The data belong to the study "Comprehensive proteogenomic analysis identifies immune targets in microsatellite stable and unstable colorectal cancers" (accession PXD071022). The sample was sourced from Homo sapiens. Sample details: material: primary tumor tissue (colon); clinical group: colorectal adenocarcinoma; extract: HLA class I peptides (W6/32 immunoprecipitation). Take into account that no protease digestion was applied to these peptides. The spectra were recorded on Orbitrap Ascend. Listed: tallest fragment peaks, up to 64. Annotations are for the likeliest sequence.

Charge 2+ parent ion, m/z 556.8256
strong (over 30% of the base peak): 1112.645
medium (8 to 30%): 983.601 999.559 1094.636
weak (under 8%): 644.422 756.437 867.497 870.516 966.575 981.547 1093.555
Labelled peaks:
* 644.422 = y5
* 983.601 = y8 +PLE
* 981.547 = b8
* 756.437 = y6-NH3
* 966.575 = y8-NH3
* 1112.645 = precursor
Proposed peptide: EPLERRLSL
Match confidence: strong
Theoretical neutral mass: 1111.6350 Da
Intensity explained: 77%
Cleavages seen: 3 of 8
Protein: Cystic fibrosis transmembrane conductance regulator (CFTR, P13569)
Measured neutral mass: 1111.637 Da